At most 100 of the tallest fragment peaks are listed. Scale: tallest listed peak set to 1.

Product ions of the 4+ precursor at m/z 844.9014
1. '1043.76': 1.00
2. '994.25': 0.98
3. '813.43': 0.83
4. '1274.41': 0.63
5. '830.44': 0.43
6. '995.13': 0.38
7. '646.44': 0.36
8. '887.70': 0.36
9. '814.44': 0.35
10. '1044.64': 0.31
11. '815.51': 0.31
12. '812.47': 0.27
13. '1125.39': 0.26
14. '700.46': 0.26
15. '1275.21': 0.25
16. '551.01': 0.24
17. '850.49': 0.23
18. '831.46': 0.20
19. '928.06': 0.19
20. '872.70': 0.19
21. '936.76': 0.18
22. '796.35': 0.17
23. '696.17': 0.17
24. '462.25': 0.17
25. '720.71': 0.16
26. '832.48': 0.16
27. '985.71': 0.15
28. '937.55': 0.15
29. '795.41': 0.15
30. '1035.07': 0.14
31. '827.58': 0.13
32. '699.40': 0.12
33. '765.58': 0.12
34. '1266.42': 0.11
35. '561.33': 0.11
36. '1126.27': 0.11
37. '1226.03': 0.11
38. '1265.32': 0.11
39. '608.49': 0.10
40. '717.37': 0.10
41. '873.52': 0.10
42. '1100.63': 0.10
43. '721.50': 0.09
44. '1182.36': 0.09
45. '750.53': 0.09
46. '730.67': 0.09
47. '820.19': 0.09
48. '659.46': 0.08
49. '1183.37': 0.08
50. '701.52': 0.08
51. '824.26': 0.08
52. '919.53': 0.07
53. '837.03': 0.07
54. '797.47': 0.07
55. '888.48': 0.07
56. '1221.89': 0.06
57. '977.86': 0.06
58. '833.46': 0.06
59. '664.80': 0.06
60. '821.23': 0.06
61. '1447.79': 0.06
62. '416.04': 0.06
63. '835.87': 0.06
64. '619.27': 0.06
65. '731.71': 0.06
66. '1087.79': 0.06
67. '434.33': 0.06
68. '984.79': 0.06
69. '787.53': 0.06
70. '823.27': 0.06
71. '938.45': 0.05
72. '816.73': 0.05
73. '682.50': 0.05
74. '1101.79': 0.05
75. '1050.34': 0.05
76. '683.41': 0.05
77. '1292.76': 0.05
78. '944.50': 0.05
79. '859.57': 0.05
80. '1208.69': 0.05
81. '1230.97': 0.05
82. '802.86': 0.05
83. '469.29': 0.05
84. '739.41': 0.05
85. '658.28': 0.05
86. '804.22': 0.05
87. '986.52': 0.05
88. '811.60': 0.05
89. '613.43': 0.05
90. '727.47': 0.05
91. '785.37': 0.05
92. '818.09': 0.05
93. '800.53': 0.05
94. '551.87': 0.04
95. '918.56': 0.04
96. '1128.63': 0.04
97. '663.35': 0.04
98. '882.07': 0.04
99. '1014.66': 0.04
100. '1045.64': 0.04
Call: C[+57.0215]GNNTGLIPSNYVDQNTEAIDYPLHEASKR
Assignment confidence: 0.99
Modified residues: carbamidomethylation on C1; Molecular formula: C143H222N42O51S; Bonds covered: 12 of 29; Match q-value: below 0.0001
Fragment assignments:
| m/z | ion |
|---|---|
| 551.01 | y9^2 |
| 608.49 | y10^2 |
| 646.44 | b12^2 |
| 696.17 | y18^3 or b13^2 |
| 699.40 | b7-H2O |
| 700.46 | y12^2 or b7-NH3 |
| 717.37 | b7 |
| 727.47 | y6 |
| 750.53 | y19^3 |
| 812.47 | b8-H2O |
| 813.43 | b8-NH3 |
| 814.44 | b8-NH3 iso1 |
| 830.44 | b8 |
| 831.46 | b8 iso1 |
| 872.70 | y15^2 |
| 887.70 | y23^3 |
| 936.76 | y16^2 |
| 994.25 | y17^2 |
| 1014.66 | b10 |
| 1043.76 | y18^2 |
| 1100.63 | y9 |
| 1101.79 | y9 iso1 |
| 1125.39 | y19^2 |
| 1128.63 | b11 |
| 1182.36 | y20^2 |
| 1226.03 | y21^2 |
| 1265.32 | y22-H2O^2 |
| 1274.41 | y22^2 |

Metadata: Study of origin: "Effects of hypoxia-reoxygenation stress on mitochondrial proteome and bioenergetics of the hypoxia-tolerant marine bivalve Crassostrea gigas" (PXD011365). Material from Magallana gigas was analysed. Experimental condition: material: gill mitochondria; extract: phosphoprotein-enriched mitochondrial proteins. Protease: trypsin. MS2 resolution: low (0.5 m/z tolerance).